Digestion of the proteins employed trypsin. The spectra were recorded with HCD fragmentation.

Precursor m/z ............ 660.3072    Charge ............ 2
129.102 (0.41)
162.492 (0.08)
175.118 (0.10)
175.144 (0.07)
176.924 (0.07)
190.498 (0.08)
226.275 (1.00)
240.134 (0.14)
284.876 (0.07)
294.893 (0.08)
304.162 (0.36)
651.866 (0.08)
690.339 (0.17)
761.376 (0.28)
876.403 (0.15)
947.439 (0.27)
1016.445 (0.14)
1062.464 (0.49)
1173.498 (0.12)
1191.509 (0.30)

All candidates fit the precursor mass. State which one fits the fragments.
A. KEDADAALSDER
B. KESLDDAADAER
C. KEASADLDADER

The answer is A, KEDADAALSDER. How many b and y ions does each candidate match? 9 for A, 5 for B and 5 for C.

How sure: 99%
What each peak is: 1062.464 (y10), 304.162 (y2), 1191.509 (y11), 761.376 (y7), 947.439 (y9), 690.339 (y6), 876.403 (y8), 240.134 (b2-H2O), 1016.445 (b10), 1173.498 (y11-H2O), 175.118 (y1)